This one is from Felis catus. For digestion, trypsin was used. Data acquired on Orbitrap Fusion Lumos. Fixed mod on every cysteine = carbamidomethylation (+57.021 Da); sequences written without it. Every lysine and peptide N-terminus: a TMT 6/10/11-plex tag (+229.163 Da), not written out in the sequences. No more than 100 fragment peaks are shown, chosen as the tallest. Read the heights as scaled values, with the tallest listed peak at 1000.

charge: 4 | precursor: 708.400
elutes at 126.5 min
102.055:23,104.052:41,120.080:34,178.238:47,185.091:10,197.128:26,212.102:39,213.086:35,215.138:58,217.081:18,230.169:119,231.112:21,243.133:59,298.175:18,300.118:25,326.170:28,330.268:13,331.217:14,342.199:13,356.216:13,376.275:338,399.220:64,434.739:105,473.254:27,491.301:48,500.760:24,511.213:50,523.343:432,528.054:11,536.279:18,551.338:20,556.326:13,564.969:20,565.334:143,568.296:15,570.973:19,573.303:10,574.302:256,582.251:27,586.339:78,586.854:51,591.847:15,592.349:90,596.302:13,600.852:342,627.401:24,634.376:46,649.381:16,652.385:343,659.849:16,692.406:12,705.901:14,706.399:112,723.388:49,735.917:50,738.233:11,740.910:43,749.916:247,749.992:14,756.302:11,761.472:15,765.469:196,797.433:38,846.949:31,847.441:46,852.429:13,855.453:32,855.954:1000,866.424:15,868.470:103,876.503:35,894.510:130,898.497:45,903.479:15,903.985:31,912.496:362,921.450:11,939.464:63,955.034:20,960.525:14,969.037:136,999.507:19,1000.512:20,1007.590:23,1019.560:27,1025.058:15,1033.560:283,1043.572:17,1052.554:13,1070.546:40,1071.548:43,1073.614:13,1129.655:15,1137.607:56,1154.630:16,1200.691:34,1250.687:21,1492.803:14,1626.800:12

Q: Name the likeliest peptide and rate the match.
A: TQDPTKAPNSPDILEIEFK
Confidence: very strong, 99%

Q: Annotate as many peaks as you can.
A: imm(E) 102.06, imm(F) 120.08, internal-SP 185.09, internal-PN 212.10, internal-DP 213.09, internal-LE-CO 215.14, whole tag 230.17, internal-LE 243.13, internal-SPD 300.12, internal-PDI 326.17, b1 331.22, internal-DIL 342.20, internal-ILE 356.22, y1 376.28, internal-PNSPD 511.21, y2 523.34, b6-H2O²⁺ 556.33, b6²⁺ 565.33, internal-PDILE 568.30, b3 574.30, b7-H2O²⁺ 591.85, b7²⁺ 600.85, internal-PTKA 627.40, y3-H2O 634.38, b8²⁺ 649.38, y3 652.39, b9²⁺ 706.40, b10-H2O²⁺ 740.91, b10²⁺ 749.92, y4 765.47, b12-H2O²⁺ 846.95, b12-NH3²⁺ 847.44, b12²⁺ 855.95, y5-H2O 876.50, y5 894.51, b13-NH3²⁺ 903.99, b13²⁺ 912.50, b14-NH3²⁺ 960.53, b14²⁺ 969.04, y6 1007.59, b15²⁺ 1033.56, b6 1129.66, b17²⁺ 1154.63, b7 1200.69, y18²⁺ 1250.69